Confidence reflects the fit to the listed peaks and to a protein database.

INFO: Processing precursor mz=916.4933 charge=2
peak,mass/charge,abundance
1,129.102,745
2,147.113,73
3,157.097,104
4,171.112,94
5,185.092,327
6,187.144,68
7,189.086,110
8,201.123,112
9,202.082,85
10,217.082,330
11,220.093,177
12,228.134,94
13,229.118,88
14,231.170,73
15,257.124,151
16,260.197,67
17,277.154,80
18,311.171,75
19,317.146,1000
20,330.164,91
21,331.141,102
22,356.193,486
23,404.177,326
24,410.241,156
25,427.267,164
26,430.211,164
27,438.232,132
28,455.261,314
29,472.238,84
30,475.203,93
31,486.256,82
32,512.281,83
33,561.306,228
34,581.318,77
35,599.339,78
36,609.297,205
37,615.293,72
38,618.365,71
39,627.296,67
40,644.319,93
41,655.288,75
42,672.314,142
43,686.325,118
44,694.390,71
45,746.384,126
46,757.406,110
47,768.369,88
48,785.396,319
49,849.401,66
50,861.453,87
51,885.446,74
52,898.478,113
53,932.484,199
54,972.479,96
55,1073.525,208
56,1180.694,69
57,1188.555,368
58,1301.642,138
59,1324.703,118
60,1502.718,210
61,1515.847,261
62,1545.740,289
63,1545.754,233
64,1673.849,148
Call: VETGVLKPGTVVTFSPSN (strong)
Modifications: none
Calculated mass: 1830.9727 Da
Share of listed intensity explained: 22%
Cleavages seen: 8 of 17
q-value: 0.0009
Specificity: one end was not made by the enzyme
Residues the ladder does not order: V1-E2, G4-V5, K7-V12, T13-F14, S17-N18
Fragment matches: 220.09 -> y2; 317.15 -> y3; 404.18 -> y4; 229.12 -> b2; 330.16 -> b3; 486.26 -> b5; 599.34 -> b6; 1180.69 -> b12; 1515.85 -> b15; 202.08 -> y2-H2O; 201.12 -> a2

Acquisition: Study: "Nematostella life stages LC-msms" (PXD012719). The sample material stems from Nematostella vectensis. Digestion: trypsin. The experiment used Q Exactive as its mass spectrometer. Fragments with a clear isotope pattern were recalculated as singly charged ions.